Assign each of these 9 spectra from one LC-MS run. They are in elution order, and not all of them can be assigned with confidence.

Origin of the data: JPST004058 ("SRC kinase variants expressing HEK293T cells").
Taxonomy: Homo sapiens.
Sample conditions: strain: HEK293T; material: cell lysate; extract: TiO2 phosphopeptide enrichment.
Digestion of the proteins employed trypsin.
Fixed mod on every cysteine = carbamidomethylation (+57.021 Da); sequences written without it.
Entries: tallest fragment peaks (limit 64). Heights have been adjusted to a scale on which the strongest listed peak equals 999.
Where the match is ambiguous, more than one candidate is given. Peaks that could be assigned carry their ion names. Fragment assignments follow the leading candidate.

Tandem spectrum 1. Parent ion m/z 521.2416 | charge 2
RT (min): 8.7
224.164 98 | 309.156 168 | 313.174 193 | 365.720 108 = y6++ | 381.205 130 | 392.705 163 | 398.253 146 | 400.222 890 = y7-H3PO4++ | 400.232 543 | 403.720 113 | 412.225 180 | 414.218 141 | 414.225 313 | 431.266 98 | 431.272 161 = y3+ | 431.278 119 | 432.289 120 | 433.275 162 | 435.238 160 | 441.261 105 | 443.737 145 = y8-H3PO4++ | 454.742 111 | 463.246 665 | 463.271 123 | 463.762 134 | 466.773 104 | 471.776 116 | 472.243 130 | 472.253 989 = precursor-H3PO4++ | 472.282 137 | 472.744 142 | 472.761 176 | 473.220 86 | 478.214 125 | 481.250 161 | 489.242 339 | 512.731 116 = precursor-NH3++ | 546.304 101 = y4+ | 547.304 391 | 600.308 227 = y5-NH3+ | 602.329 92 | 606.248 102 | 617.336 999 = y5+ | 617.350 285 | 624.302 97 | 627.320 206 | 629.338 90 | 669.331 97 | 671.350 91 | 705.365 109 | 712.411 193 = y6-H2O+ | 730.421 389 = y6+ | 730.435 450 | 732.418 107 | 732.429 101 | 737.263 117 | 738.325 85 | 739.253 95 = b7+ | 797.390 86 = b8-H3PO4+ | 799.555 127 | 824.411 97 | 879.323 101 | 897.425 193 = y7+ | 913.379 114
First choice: GSS[Phospho]LADQRK
Est. probability: 95%
PTMs: phosphorylation on S3
Molecular formula: C38H69N14O18P
Share of listed intensity explained: 36%
Cleavages seen: 6 of 8
Protein's organism: Homo sapiens

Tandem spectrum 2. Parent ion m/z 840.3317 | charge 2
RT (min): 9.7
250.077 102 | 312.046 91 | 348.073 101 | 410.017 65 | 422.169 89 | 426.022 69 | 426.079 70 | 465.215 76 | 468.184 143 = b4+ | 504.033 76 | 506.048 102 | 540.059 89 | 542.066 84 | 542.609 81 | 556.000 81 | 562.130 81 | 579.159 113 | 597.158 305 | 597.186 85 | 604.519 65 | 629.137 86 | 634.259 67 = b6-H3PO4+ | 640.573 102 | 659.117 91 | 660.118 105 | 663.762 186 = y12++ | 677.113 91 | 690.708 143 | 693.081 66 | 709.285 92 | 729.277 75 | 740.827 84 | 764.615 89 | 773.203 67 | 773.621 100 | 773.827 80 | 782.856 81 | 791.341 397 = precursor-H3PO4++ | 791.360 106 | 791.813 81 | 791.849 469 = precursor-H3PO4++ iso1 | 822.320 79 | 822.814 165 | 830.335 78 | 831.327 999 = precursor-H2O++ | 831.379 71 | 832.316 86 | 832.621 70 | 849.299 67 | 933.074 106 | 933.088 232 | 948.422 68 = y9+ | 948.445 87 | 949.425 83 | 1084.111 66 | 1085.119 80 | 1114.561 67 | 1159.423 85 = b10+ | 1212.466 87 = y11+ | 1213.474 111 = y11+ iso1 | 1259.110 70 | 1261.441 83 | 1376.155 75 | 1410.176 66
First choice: EHSNPS[Phospho]PSQDTDGTK
Est. probability: 85%
PTMs: phosphorylation on S6
Molecular formula: C63H99N20O32P
Share of listed intensity explained: 34%
Cleavages seen: 4 of 14
Protein's organism: Homo sapiens

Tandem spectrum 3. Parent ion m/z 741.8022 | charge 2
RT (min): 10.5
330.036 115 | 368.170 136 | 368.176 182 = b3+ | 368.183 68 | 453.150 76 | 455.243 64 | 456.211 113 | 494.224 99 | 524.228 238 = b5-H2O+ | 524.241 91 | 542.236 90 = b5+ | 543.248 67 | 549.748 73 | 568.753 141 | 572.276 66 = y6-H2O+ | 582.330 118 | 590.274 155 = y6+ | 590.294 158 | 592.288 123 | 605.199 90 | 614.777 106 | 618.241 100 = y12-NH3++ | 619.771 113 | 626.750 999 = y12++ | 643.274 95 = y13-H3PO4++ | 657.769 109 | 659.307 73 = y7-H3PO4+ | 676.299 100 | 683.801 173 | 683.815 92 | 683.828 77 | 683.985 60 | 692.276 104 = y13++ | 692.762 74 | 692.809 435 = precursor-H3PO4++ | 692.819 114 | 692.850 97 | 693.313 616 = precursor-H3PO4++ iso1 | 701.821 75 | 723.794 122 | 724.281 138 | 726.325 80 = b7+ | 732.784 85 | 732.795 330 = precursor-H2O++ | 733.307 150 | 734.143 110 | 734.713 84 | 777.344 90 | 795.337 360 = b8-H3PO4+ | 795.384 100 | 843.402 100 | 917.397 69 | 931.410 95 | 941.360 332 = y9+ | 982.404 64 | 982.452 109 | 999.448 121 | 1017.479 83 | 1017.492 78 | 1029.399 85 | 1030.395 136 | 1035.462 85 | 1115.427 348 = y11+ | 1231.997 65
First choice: VMHSSPSS[Phospho]PSSDGK
Est. probability: 85%
PTMs: phosphorylation on S8
Molecular formula: C56H92N17O26PS
Share of listed intensity explained: 50%
Cleavages seen: 6 of 13
Protein's organism: Homo sapiens

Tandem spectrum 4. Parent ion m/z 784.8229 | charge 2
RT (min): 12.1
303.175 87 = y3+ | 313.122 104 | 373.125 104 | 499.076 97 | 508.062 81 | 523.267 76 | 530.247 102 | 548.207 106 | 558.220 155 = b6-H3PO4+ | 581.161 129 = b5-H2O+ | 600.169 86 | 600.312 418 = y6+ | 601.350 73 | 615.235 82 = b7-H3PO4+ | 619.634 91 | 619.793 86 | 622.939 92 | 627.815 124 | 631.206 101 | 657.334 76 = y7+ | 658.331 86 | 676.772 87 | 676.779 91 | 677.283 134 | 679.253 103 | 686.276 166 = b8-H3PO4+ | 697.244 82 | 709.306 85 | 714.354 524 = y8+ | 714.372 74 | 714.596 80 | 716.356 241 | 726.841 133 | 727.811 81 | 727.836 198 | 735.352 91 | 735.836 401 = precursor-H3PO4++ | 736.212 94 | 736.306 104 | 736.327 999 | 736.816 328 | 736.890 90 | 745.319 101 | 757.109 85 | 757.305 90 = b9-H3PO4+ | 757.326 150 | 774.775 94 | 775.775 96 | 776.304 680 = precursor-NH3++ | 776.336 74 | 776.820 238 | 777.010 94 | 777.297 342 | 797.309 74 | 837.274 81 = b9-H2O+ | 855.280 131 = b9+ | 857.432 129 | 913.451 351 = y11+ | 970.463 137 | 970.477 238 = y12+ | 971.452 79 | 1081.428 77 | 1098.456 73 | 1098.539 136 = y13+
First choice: S[Phospho]ESSQGGAAGGPEAGAR
Est. probability: 50%
Lower-ranked matches: SES[Phospho]SQGGAAGGPEAGAR (30%); SESS[Phospho]QGGAAGGPEAGAR (20%)
Protein's organism: Homo sapiens

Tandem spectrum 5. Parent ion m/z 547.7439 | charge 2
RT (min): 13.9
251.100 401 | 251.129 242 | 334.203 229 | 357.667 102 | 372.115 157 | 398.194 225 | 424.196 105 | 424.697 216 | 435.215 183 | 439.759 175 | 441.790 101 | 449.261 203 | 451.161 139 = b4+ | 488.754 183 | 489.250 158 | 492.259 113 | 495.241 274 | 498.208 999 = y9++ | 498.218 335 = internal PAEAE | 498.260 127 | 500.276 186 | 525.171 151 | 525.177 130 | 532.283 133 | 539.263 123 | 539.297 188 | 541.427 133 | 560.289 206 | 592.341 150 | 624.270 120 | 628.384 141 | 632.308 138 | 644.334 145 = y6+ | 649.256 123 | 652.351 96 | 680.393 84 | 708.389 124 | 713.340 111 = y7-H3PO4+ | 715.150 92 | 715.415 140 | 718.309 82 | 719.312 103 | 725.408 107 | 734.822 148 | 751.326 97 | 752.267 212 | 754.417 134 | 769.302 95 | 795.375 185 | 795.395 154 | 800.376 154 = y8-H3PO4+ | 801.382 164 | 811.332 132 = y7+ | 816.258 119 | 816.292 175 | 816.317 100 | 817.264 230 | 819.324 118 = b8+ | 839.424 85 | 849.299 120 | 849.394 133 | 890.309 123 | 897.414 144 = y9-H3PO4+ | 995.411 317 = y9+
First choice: VPSS[Phospho]PAEAEK
Est. probability: 95%
PTMs: phosphorylation on S4
Molecular formula: C43H72N11O20P
Share of listed intensity explained: 24%
Cleavages seen: 4 of 9
Protein's organism: Homo sapiens

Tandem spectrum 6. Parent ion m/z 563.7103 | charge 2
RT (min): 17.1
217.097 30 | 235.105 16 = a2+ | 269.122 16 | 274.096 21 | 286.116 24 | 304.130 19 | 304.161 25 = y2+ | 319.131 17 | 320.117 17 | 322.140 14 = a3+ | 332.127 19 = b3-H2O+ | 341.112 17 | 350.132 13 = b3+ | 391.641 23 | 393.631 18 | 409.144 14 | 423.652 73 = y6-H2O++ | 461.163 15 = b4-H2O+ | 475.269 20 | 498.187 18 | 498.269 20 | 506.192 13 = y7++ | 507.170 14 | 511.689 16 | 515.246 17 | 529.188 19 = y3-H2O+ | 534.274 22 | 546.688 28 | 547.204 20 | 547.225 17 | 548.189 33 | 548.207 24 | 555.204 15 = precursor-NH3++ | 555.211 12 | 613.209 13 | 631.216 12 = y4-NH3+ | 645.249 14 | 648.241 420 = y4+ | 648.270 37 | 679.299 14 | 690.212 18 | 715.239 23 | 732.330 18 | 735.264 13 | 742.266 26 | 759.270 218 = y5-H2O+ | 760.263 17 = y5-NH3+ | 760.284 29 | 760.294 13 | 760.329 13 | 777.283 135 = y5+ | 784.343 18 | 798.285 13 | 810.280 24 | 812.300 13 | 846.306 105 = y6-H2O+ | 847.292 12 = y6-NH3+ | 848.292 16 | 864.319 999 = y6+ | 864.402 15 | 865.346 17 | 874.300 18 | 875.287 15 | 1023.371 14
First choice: DFSETY[Phospho]ER
Est. probability: 99%
PTMs: phosphorylation on Y6
Molecular formula: C45H64N11O21P
Share of listed intensity explained: 71%
Cleavages seen: 5 of 7

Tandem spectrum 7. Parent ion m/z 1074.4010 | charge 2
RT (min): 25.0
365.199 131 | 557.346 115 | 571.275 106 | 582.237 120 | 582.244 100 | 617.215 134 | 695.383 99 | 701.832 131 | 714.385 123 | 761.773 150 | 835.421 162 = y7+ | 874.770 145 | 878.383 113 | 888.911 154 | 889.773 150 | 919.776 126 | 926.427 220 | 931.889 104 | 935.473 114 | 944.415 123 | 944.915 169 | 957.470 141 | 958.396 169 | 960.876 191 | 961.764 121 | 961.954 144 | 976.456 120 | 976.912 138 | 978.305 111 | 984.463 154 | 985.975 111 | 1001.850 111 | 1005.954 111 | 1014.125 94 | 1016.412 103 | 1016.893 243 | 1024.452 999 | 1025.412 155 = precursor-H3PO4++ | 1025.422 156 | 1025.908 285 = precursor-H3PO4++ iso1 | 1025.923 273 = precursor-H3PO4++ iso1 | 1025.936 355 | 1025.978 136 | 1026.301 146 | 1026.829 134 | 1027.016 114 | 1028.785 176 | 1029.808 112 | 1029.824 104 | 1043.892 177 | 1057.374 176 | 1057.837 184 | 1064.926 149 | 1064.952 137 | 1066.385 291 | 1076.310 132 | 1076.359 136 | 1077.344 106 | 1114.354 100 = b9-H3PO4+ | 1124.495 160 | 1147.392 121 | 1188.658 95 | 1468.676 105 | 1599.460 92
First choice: NDREY[Phospho]DS[Phospho]GDTDEIIAM[Oxidation]K
Est. probability: 55%

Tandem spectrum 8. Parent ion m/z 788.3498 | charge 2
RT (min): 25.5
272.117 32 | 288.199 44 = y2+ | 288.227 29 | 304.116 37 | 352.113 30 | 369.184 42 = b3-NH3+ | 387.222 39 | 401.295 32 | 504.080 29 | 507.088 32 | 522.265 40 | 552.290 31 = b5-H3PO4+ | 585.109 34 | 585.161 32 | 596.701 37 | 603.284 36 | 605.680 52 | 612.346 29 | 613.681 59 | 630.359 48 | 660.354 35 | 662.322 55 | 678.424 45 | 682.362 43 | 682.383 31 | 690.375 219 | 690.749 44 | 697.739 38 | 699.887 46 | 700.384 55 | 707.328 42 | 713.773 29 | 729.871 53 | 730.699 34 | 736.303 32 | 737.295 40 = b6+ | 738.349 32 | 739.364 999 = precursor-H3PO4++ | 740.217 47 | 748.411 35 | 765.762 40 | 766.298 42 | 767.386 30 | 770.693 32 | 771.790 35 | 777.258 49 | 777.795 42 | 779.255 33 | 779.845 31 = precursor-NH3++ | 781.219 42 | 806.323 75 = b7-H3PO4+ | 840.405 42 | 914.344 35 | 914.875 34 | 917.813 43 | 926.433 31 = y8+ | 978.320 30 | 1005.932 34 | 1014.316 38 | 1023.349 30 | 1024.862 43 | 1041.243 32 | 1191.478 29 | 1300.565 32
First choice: TRQPS[Phospho]SS[Phospho]PSSIIR
Est. probability: 45%
Lower-ranked matches: T[Phospho]RQPSSS[Phospho]PSSIIR (20%); TRQPS[Phospho]SSPS[Phospho]SIIR (5%); TRQPS[Phospho]SSPSS[Phospho]IIR (5%)

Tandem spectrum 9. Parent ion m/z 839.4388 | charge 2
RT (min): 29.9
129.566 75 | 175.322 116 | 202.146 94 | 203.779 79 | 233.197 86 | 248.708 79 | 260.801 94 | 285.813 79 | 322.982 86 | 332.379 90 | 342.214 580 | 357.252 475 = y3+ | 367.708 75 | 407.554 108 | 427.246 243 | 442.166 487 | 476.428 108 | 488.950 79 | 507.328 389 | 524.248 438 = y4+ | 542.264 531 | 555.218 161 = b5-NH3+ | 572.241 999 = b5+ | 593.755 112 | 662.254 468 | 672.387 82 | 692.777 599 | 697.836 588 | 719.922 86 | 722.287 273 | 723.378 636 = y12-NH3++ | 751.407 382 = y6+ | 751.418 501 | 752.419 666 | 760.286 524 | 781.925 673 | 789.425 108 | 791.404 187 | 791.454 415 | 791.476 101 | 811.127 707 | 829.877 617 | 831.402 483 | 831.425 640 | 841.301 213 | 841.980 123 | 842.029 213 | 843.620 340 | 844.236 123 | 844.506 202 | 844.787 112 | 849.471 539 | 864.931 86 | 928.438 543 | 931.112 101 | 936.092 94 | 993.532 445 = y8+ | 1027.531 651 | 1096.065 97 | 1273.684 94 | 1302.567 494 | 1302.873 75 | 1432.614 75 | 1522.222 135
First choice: TNNNQILEVKS[Phospho]PIK
Est. probability: 90%
PTMs: phosphorylation on S11
Molecular formula: C69H121N20O26P
Share of listed intensity explained: 18%
Cleavages seen: 5 of 13
Protein's organism: Homo sapiens